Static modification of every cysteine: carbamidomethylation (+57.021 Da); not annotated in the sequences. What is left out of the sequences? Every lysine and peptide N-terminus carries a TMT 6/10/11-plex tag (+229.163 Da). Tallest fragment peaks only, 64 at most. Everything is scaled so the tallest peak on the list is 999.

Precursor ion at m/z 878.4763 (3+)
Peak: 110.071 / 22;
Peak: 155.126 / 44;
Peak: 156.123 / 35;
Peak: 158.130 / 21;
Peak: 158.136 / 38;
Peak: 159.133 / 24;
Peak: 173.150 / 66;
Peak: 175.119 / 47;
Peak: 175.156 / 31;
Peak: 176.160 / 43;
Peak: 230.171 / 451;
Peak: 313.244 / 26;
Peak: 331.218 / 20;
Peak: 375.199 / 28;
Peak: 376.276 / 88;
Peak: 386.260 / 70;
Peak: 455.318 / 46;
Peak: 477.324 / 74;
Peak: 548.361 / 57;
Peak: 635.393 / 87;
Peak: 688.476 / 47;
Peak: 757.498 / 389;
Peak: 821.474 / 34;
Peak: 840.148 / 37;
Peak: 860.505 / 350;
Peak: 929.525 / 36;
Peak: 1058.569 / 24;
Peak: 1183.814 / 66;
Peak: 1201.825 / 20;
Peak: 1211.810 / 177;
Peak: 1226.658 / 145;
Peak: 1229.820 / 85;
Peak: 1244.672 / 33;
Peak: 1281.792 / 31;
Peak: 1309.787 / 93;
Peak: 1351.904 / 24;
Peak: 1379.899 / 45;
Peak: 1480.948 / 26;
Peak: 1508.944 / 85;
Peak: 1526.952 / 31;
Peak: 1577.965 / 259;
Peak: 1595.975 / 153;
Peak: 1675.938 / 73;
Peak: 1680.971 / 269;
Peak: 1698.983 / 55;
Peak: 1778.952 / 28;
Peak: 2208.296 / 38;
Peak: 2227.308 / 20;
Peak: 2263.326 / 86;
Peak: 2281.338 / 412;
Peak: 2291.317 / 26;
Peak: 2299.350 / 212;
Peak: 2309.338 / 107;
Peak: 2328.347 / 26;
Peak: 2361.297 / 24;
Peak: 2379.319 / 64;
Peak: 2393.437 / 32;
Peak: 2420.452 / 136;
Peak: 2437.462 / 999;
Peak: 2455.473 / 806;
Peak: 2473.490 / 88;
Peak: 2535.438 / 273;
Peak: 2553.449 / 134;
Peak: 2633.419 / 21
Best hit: TKS(+79.97)PKPAES(+79.97)PQSATK
Reliability: 99%
Modified residues: phosphorylation on S3 and phosphorylation on S9; Chemical formula: C98[13C]16H195N23[15N]4O38P2; Explained intensity: 35%; Bonds covered: 9 of 14; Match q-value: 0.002; Protein's organism: Homo sapiens
Labelled peaks: intact tag 230.171, b1 331.218, y1 376.276, y2 477.324, y3 548.361, y4 635.393, b2 688.476, b3-98 757.498, y6 860.505, y7-98 929.525, y8-98 1058.569, b5-98 1211.810, y10-98 1226.658, a5 1281.792, b5 1309.787, b7-98 1379.899, b8-98 1508.944, b9-98 1675.938, y12-98 1680.971, y12 1778.952, prec 2633.419

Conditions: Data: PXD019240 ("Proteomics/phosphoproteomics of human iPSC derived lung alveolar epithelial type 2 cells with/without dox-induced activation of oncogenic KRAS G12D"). The sample material stems from Homo sapiens. enzyme=trypsin. Instrument: Q Exactive HF-X. Charge deconvolution was applied to those fragments whose charge was readable.